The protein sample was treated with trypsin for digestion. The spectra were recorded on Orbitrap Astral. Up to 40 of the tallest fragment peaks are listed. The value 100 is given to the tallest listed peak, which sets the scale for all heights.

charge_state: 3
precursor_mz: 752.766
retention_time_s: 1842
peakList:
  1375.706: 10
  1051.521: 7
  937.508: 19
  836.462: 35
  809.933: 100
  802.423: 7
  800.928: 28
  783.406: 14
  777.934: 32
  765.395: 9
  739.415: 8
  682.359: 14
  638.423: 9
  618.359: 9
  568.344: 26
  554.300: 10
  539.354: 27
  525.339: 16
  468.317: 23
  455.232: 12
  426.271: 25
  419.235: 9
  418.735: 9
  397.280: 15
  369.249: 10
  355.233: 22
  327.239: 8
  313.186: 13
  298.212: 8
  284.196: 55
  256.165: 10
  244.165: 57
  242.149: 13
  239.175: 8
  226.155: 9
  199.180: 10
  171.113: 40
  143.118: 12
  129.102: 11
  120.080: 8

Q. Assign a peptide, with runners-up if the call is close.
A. AVLIAAVPPLM(ox)VQTPGNPGGLPK
Assignment confidence: secure

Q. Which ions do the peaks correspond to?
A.
| m/z | ion |
|---|---|
| 129.102 | y1-18 |
| 143.118 | a2 |
| 171.113 | b2 |
| 226.155 | y2-18 |
| 242.149 | internal-AAV |
| 244.165 | y2 |
| 256.165 | internal-IAA |
| 284.196 | b3 |
| 298.212 | internal-LIA |
| 355.233 | internal-IAAV |
| 369.249 | internal-LIAA |
| 397.280 | b4 |
| 418.735 | y9^2 |
| 419.235 | y9^2+i |
| 455.232 | internal-PPLM(ox) |
| 468.317 | b5 |
| 539.354 | b6 |
| 554.300 | internal-PPLM(ox)V |
| 568.344 | y6 |
| 638.423 | b7 |
| 682.359 | internal-PPLM(ox)VQ |
| 739.415 | y8 |
| 777.934 | y16-64^2 |
| 800.928 | y16-18^2 |
| 809.933 | y16^2 |
| 836.462 | y9 |
| 937.508 | y10 |

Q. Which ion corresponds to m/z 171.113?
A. m/z 171.113 = b2; the first 2 residues (AV), charge 1+.

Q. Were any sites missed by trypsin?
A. No site was missed.

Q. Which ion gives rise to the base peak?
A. m/z 809.933: y16^2, the last 16 residues (PPLMVQTPGNPGGLPK), charge 2+.

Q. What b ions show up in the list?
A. b2, b3, b4, b5, b6 and b7.